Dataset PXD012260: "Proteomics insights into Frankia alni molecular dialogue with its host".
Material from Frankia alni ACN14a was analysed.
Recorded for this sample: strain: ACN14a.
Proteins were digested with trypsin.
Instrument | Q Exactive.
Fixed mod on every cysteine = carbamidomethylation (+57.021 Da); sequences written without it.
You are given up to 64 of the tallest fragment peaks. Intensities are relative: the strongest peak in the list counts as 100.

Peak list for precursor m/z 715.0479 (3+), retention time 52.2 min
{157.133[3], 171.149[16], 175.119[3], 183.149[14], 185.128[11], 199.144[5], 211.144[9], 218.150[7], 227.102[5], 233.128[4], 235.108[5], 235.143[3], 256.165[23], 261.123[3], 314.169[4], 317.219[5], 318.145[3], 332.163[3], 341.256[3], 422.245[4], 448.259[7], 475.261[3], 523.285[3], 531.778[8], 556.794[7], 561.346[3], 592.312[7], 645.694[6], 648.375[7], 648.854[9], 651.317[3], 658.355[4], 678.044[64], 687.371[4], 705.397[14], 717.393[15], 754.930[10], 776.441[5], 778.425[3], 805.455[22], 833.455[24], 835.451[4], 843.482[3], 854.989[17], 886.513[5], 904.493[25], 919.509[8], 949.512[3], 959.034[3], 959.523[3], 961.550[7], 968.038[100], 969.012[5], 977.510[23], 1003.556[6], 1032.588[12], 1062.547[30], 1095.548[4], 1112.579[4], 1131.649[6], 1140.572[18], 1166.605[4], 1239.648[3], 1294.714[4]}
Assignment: KVVDFAGPYYVAGQSIMVAK, very strong, 99%
Modifications: none | Elemental formula: C100H155N23O27S | Theoretical neutral mass: 2142.1183 Da | Error: +1.6 ppm | Explained intensity: 27% | Bonds covered: 11 of 19 | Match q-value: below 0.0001 | Organism: Frankia alni
Fragment assignments:
ion	m/z
y(9)	904.49
y(8)	833.46
b(9)	977.51
b(10)	1140.57
b(7)	717.39
b(2)-17	211.14
y(6)	648.38
y(4)	448.26
y(2)	218.15
y(10)	1003.56
y(3)	317.22
y(7)	776.44
internal VVD	314.17
a(10)	1112.58
internal GPY	318.15
internal PYYVAG	651.32
b(11)	1239.65
y(5)	561.35
a(9)	949.51
internal SIM	332.16